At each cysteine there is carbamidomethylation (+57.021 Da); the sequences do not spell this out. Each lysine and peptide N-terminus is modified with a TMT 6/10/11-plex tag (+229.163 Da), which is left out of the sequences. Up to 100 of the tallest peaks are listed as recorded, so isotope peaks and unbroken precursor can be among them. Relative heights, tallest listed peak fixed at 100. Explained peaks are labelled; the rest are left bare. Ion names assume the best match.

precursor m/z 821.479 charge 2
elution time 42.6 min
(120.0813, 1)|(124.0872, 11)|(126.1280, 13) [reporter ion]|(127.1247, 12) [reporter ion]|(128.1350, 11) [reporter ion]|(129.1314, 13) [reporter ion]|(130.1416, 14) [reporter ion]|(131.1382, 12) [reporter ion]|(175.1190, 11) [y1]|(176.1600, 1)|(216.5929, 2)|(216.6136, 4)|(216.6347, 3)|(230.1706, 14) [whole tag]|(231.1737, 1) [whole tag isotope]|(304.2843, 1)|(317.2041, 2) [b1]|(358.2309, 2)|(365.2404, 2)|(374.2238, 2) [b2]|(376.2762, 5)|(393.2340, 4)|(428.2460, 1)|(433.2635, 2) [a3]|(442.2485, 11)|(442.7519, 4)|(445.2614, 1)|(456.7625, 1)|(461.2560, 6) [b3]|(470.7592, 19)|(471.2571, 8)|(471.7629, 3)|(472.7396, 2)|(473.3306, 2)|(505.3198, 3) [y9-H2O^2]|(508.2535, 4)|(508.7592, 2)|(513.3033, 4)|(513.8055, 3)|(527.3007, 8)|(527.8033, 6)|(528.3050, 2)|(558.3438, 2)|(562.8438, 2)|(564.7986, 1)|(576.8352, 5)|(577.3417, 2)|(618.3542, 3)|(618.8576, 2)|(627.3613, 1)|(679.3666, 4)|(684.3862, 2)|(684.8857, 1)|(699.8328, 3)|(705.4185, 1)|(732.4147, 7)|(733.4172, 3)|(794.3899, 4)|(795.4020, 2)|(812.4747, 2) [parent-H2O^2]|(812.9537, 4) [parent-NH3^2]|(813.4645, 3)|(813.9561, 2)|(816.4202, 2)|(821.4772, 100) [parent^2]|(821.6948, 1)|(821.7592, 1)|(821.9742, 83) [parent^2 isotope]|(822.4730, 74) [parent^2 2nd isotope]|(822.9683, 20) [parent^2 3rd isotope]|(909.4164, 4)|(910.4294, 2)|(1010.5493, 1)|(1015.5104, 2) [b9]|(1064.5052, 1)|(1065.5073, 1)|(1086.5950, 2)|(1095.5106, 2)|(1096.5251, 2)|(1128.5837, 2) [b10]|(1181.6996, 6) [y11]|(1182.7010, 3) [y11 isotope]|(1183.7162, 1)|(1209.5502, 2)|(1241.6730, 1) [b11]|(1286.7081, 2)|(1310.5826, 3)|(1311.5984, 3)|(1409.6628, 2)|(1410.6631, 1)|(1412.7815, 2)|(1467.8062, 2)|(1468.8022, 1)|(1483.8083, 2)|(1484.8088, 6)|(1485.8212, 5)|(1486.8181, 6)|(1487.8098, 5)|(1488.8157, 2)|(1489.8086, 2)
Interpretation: SGSPGSNQALLLLR
Estimated confidence: confident
PTMs: only the fixed ones
Calculated mass: 1640.9413 Da
Backbone bonds with an ion: 7 of 13
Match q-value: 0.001
Observed mass: 1640.943 Da
Order not fixed by the main ion series: P4-A9

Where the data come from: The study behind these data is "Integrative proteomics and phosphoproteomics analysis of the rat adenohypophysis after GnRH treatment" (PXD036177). The specimen is from Rattus norvegicus. Experimental condition: material: adenohypophysis; multiplexed conditions: negative control and GnRH (gonadorelin) treated. Peptides were generated by digestion with trypsin. Fragmentation by HCD; spectra measured on Q Exactive HF.